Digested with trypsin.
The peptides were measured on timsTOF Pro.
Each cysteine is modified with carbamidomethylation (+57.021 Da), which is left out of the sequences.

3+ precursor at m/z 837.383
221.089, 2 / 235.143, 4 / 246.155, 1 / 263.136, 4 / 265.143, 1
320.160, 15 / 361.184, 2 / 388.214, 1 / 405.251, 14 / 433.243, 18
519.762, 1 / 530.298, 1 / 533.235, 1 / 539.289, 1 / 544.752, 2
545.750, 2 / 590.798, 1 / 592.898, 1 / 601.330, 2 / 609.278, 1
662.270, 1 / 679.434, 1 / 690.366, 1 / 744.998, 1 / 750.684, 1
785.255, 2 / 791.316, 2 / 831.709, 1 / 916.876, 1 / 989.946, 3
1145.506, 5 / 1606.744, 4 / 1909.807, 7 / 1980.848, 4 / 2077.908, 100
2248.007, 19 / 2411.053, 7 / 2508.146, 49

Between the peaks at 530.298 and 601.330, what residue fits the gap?
For a gap of 71.032, the match is alanine (A), with residue mass 71.037.

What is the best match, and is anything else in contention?
#1 VYGLPAPSDHGEAAGPSLEEGDDAR (very strong, 99%)

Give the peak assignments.
2077.908 [y21], 2248.007 [y23], 433.243 [b4], 320.160 [b3], 405.251 [a4], 1909.807 [y19], 2411.053 [y24], 1145.506 [y11], 1606.744 [b17], 263.136 [b2], 1980.848 [y20], 235.143 [a2], 361.184 [y3], 791.316 [y7], 544.752 [y10²⁺], 601.330 [b6], 221.089 [int(YG)], 246.155 [y2], 533.235 [y5], 662.270 [y6], 530.298 [b5], 831.709 [precursor-NH3³⁺]

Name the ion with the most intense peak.
Peak m/z 2077.908 -> y21: the last 21 residues (PAPSDHGEAAGPSLEEGDDAR), charge 1+.

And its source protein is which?
Hydroxyacylglutathione hydrolase (CCNA_00971, A0A0H3C530), residues 100 to 124.

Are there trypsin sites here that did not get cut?
No site was missed.